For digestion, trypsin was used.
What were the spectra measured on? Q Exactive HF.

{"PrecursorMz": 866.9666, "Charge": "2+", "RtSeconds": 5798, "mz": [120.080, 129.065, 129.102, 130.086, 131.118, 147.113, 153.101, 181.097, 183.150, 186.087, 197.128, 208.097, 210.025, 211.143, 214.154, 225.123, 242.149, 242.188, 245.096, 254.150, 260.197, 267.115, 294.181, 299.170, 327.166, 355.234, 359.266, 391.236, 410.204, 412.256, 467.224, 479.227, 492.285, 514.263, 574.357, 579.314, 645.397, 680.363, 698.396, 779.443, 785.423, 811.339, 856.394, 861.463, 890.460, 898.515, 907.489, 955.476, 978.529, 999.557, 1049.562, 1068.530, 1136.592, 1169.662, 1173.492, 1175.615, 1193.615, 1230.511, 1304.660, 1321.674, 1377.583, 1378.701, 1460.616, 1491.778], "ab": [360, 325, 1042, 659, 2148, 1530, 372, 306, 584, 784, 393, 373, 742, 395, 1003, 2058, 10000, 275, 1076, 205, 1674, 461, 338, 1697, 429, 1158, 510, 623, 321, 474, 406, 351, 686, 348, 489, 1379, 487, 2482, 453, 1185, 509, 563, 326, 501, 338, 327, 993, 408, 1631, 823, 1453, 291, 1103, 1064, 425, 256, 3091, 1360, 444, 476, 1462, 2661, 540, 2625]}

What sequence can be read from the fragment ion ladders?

The 2+ precursor ion, m/z 866.9666, has neutral mass 1731.919 Da.

The y series is read from the C-terminus and starts from water plus a proton (19.018):
y1 147.113: +128.095 = K
y2 260.197: +113.084 = L/I
y3 391.236: +131.039 = M
y4 492.285: +101.049 = T
y5 579.314: +87.029 = S
y6 680.363: +101.049 = T
y8 907.489: +227.126 = a gap that fits A + R, or L/I + N, or Q + V (order open)
y9 978.529: +71.040 = A
y10 1049.562: +71.033 = A
y11 1136.592: +87.030 = S
y12 1193.615: +57.023 = G
y13 1321.674: +128.059 = Q
y14 1378.701: +57.027 = G
y15 1491.778: +113.077 = L/I
The last y ion falls 241.15 short of MH+, which corresponds to a gap that fits L/I + Q (order open)

The b ions, taken from the N-terminus, build up from a proton (1.007):
b2 242.149: +241.142 = a gap that fits L/I + Q (order open)
b3 355.234: +113.085 = L/I
b4 412.256: +57.022 = G

Result: {241.142}LGQGSAA{227.126}TSTMLK, incomplete where a mass is shown. Read L as L or I.

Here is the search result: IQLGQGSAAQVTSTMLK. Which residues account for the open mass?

The gap of 241.142 is IQ, calculated 241.143.
The gap of 227.126 is QV, calculated 227.127.
Calculated mass 1731.919 Da; observed 1731.919 Da.

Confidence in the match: 99%
Peaks accounted for:
| m/z | ion |
|---|---|
| 129.102 | y1-H2O |
| 130.086 | y1-NH3 |
| 147.113 | y1 |
| 186.087 | internal GQ |
| 214.154 | a2 |
| 225.123 | b2-NH3 |
| 242.149 | b2 |
| 242.188 | y2-H2O |
| 260.197 | y2 |
| 299.170 | internal QLG |
| 355.234 | b3 |
| 391.236 | y3 |
| 412.256 | b4 |
| 492.285 | y4 |
| 579.314 | y5 |
| 680.363 | y6 |
| 890.460 | y8-NH3 |
| 907.489 | y8 |
| 978.529 | y9 |
| 1049.562 | y10 |
| 1136.592 | y11 |
| 1175.615 | y12-H2O |
| 1193.615 | y12 |
| 1304.660 | y13-NH3 |
| 1321.674 | y13 |
| 1378.701 | y14 |
| 1491.778 | y15 |